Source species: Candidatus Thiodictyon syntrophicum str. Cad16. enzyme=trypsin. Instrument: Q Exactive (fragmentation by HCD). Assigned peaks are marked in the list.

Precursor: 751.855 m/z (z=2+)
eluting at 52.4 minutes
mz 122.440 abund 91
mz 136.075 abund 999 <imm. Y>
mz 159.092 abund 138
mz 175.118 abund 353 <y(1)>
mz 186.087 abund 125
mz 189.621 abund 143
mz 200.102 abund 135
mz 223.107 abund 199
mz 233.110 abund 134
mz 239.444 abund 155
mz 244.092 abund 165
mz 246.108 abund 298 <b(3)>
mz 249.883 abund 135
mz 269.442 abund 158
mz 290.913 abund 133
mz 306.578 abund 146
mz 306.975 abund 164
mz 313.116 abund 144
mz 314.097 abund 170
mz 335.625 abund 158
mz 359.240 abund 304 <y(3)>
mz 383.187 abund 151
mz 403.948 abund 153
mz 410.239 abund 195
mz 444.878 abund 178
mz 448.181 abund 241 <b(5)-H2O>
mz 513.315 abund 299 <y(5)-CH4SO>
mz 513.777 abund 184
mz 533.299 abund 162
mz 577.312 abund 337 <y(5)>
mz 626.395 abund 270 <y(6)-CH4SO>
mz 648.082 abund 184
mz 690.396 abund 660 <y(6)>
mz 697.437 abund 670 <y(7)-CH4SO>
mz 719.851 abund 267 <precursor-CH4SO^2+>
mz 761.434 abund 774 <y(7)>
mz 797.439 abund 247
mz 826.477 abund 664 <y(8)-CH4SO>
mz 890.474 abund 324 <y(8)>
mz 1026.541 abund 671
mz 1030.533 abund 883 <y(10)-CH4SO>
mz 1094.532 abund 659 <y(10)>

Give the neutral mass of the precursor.
In daltons, 1501.695, from (m/z − 1.00728) × 2.

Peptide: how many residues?
14 residues long.

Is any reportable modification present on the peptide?
Yes, this peptide carries oxidation on M6 and oxidation on M11.

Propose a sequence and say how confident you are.
TGSYGM(ox)EALAM(ox)AIR
Confidence: near certain